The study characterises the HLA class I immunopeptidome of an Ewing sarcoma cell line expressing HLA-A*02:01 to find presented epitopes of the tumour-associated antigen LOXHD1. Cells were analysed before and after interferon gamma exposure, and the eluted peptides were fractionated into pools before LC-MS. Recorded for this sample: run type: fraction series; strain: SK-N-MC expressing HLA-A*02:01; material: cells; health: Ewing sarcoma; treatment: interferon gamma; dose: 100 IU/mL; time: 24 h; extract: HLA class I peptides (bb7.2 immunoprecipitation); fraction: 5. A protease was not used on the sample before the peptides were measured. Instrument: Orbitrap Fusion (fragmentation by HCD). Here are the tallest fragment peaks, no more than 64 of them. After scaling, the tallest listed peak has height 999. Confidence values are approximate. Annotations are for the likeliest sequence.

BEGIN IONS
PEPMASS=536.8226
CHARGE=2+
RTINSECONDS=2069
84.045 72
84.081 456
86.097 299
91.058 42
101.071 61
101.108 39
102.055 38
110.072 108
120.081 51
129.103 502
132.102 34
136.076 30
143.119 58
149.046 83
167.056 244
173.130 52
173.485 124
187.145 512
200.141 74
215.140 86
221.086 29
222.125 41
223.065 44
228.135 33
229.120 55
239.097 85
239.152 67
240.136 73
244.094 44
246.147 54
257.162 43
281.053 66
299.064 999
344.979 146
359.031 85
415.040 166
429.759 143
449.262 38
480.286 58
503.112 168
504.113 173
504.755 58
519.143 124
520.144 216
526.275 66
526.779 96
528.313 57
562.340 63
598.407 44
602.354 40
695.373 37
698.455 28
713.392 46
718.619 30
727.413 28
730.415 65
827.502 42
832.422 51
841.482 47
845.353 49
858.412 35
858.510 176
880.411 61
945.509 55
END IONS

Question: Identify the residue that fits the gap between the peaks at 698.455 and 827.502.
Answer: Observed difference: 129.047. Matching residue: glutamate (E). Residue mass: 129.043.

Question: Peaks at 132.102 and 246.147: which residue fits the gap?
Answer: The residue mass of asparagine (N) is 114.043, which matches the gap of 114.045.

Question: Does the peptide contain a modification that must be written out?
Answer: No.

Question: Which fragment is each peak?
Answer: 132.10 y1, 246.15 y2, 602.35 y5, 730.42 y6, 858.51 y7, 429.76 y7++, 215.14 b2, 698.46 b6, 827.50 b7, 228.14 y2-H2O, 229.12 y2-NH3, 713.39 y6-NH3, 841.48 y7-NH3, 187.15 a2, 528.31 prec-NH3++, 84.05 imm(E-H2O), 84.08 imm(K-NH3), 86.10 imm(L/I), 101.07 imm(Q), 101.11 imm(K), 102.06 imm(E)

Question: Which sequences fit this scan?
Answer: TLKQKVENL [firm]

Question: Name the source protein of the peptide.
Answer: Rho-associated protein kinase 2 (ROCK2, O75116), residues 745 to 753.

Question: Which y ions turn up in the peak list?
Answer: y1, y2, y5, y6 and y7.

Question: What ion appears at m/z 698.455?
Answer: The signal at m/z 698.455 corresponds to b6, namely the first 6 residues (TLKQKV), charge 1+.

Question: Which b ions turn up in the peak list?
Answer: b2, b6 and b7.